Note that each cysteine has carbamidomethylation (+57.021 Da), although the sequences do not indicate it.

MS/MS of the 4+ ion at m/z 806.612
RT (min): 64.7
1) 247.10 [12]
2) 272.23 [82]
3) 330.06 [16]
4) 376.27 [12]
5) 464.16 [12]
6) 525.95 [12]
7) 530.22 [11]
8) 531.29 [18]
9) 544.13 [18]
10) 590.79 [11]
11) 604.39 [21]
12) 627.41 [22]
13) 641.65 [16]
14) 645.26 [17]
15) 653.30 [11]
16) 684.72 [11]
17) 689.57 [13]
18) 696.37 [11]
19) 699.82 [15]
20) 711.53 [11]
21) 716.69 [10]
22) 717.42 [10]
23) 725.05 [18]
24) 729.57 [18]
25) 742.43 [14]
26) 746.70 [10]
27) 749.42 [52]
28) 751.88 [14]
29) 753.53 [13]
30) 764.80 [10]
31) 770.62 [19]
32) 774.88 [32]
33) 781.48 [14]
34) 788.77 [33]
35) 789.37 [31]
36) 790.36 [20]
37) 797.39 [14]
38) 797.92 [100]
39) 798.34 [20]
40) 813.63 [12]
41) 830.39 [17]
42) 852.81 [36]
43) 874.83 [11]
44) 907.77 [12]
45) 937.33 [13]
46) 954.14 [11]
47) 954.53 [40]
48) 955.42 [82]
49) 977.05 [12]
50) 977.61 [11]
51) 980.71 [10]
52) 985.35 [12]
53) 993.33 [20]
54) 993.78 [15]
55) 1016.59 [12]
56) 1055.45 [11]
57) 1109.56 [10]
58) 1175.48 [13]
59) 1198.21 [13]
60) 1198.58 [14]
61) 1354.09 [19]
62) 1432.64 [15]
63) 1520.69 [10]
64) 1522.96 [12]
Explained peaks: 272.23 -> y2; 749.42 -> y20³⁺; 852.81 -> y15²⁺; 604.39 -> b5; 993.33 -> y26³⁺; 830.39 -> y8; 247.10 -> b2; 376.27 -> b3; 653.30 -> b11²⁺; 717.42 -> b6-H2O or y19³⁺; 746.70 -> y13²⁺; 1520.69 -> b13
Candidate peptides:
1) M[Oxidation]VEEVMSRPETSQPDDQVYRPSMAGDPR, medium
2) MVEEVM[Oxidation]SRPETSQPDDQVYRPSMAGDPR, very low
The doubt is over which residue is modified.
Protein: PDZ domain-containing protein (AB1Y20_008294, A0AB34ITX8)
Taxon: Prymnesium parvum

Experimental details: The sample material stems from Prymnesium parvum. Lyophilized cells lysed in urea/SDS buffer, sonicated, reduced (DTT), alkylated (IAA), trypsin digested; nanoLC C18 (150 mm) 183-min gradient, Orbitrap Fusion positive mode, data-dependent HCD with ion-trap MS2. Experimental condition: strain: 12B1; material: lyophilized cell pellet; extract: tryptic peptides (urea/SDS lysate). Digestion protease: trypsin. The instrument in this experiment was Orbitrap Fusion; ions were fragmented by CID. Expect fragment mass errors of up to 0.5 m/z.